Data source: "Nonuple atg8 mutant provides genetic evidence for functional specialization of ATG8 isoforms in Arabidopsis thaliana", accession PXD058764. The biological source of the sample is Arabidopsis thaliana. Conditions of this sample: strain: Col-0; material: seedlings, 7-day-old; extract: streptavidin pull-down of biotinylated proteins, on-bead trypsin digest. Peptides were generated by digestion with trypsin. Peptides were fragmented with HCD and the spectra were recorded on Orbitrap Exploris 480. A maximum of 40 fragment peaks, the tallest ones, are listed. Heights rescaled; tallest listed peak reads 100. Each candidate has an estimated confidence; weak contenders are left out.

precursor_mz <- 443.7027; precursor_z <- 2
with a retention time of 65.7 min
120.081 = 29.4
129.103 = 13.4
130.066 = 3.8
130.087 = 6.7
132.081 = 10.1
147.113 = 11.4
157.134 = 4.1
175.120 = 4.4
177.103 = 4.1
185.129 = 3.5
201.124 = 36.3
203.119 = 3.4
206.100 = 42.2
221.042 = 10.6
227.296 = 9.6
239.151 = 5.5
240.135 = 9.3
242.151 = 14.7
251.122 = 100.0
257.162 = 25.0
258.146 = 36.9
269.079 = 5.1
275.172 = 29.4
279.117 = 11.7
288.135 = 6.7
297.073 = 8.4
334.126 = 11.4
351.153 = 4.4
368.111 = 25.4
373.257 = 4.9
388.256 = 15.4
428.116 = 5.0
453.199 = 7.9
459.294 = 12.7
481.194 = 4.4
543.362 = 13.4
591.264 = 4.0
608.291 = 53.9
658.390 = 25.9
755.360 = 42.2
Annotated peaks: 147.113 -> y1 | 275.172 -> y2 | 388.256 -> y3 | 459.294 -> y4 | 608.291 -> y5 | 755.360 -> y6 | 279.117 -> b2 | 428.116 -> b3 | 129.103 -> y1-H2O | 130.087 -> y1-NH3 | 257.162 -> y2-H2O | 258.146 -> y2-NH3 | 591.264 -> y5-NH3 | 251.122 -> a2 | 157.134 -> internal-AI-CO | 185.129 -> internal-AI | 221.042 -> internal-C[Methylthio]A | 242.151 -> internal-IQ | 269.079 -> internal-FC[Methylthio]-CO | 297.073 -> internal-FC[Methylthio] | 334.126 -> internal-C[Methylthio]AI | 368.111 -> internal-FC[Methylthio]A | 481.194 -> internal-FC[Methylthio]AI | 120.081 -> imm F
Peptide call: MFC[Methylthio]AIQK (near certain)
Monoisotopic mass: 885.3911 Da; Bonds covered: 6 of 6; Observed mass: 885.391 Da; Order not fixed by the main ion series: none